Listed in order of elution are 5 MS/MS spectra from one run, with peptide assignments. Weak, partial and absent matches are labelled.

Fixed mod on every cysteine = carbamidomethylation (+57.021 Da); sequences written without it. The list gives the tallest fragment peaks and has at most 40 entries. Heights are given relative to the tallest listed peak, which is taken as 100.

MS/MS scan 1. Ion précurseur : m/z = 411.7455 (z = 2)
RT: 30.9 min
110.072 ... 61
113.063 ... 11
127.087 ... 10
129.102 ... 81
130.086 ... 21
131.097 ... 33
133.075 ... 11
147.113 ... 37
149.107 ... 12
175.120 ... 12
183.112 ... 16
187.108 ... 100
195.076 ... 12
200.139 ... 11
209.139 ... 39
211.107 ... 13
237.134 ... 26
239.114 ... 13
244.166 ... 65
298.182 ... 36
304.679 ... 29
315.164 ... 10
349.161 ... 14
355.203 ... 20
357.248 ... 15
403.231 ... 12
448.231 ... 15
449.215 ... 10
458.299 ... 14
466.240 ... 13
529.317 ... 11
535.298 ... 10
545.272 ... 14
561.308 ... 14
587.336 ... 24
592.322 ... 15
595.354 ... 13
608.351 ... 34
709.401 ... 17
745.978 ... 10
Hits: {"LNHTLPK": 0.98}
Theoretical neutral mass: 821.4759 Da
From protein: BAHD family acyltransferase, clade V (LOC112293457, A9RLD4)
Order not shown by the fragments: none
Fragment assignments:
147.11 y1
244.17 y2
357.25 y3
458.30 y4
595.35 y5
298.18 y5^2
709.40 y6
355.20 y6^2
466.24 b4
129.10 y1-18
130.09 y1-17
211.11 b2-17
448.23 b4-18
449.22 b4-17
561.31 b5-18
200.14 a2
403.23 prec-17^2
239.11 HT internal
110.07 Imm-H

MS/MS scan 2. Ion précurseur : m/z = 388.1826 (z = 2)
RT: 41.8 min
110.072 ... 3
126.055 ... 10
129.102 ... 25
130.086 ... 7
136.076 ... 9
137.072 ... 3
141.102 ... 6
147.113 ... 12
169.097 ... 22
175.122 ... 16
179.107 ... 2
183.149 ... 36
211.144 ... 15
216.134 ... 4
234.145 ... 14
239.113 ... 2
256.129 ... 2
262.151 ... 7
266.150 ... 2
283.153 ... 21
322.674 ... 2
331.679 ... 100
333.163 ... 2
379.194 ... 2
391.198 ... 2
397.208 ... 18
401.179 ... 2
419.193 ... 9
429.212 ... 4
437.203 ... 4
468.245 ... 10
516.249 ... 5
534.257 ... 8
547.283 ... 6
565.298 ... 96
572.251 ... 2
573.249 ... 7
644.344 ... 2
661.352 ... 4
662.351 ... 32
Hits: unknown

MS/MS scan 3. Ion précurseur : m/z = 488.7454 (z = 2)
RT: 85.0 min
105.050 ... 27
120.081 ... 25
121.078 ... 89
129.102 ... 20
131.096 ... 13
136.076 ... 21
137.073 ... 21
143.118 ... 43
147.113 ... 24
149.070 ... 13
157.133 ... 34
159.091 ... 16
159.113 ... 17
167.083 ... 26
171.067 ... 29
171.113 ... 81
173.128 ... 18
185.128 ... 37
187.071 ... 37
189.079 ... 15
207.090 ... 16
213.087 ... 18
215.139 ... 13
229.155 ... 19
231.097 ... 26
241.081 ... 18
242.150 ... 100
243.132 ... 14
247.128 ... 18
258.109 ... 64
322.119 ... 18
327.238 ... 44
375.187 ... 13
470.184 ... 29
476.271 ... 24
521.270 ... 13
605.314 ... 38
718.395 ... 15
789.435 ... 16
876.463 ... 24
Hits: {"EELEDLTK": 0.50, "EELEELSK": 0.35}
More than one sequence is compatible with the scan.
Fragment assignments (first sequence):
147.11 y1
476.27 y4
605.31 y5
718.40 y6
129.10 y1-18
241.08 b2-18
231.10 a2

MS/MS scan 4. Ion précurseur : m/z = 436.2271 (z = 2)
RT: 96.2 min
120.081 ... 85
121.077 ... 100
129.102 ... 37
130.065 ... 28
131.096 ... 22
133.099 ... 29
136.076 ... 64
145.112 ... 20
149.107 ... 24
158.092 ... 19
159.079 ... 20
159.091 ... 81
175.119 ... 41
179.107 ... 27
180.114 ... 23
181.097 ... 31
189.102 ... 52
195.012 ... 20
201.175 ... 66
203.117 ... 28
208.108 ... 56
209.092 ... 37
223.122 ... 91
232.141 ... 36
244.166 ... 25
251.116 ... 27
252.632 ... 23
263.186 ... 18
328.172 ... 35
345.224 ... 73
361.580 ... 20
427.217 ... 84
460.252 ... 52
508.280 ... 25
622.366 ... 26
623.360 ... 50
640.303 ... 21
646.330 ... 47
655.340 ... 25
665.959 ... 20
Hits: {"QPWDIGR": 0.90}
Theoretical neutral mass: 870.4348 Da
From protein: NAD(P)-binding domain-containing protein (LOC112278073, A9RF95)
Order not shown by the fragments: Q1-P2
Fragment assignments:
175.12 y1
232.14 y2
345.22 y3
460.25 y4
646.33 y5
640.30 b5
158.09 y1-17
208.11 b2-18
209.09 b2-17
427.22 prec-18^2
159.09 Imm-W

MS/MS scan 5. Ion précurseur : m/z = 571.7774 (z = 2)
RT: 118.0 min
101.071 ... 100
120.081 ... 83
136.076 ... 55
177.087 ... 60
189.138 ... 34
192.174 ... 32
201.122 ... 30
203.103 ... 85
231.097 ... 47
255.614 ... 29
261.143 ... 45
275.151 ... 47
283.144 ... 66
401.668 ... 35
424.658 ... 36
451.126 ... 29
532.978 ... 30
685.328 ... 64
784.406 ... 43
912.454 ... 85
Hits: {"TEQVESFFR": 0.80}
Fragment assignments:
685.33 y5
784.41 y6
912.45 y7
231.10 b2
203.10 a2
101.07 Imm-Q
120.08 Imm-F

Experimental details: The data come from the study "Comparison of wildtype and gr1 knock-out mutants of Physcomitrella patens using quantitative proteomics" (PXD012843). Material from Physcomitrium patens was analysed. 15N metabolic labelling of protonema, mill homogenisation, SDS extraction, FASP tryptic digestion; nanoLC C18 50 cm gradient on Q Exactive Plus, positive mode, top-12 HCD data-dependent acquisition. Sample conditions: material: protonema; treatment: high light; time: 1 h; mixed genotypes: wild type background (plastid roGFP2 sensor line) and gr1 knockout. Cleaved with trypsin. Fragmentation type: HCD.